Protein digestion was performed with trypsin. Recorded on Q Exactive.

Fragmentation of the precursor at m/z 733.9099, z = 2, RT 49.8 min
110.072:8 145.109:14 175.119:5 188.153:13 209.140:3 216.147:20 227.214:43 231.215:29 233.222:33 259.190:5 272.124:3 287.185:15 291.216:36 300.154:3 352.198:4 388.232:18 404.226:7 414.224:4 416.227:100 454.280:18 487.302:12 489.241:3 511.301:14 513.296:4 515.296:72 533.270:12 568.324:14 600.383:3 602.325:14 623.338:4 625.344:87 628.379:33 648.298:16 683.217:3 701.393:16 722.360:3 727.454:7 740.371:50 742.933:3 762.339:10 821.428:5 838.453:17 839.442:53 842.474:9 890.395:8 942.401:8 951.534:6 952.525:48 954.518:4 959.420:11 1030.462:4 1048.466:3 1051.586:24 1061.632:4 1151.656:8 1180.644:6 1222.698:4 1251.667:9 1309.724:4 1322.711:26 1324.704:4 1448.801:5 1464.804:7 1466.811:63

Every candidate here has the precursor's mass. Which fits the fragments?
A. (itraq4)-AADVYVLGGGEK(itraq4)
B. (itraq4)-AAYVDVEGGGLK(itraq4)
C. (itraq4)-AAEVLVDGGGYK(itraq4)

Option C. Matched b and y ions: 5 for A, 5 for B and 18 for C.

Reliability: almost certain, 99%
Fragment annotation:
  291.216 y1
  454.280 y2
  511.301 y3
  568.324 y4
  625.344 y5
  740.371 y6
  839.442 y7
  952.525 y8
  1051.586 y9
  1180.644 y10
  1251.667 y11
  216.147 b1
  287.185 b2
  416.227 b3
  515.296 b4
  628.379 b5
  727.454 b6
  842.474 b7
  722.360 y6-H2O
  821.428 y7-H2O
  188.153 a1
  259.190 a2
  388.232 a3
  487.302 a4
  600.383 a5
  1466.811 precursor
  272.124 int(VDG)
  300.154 int(AEV)
  145.109 intact tag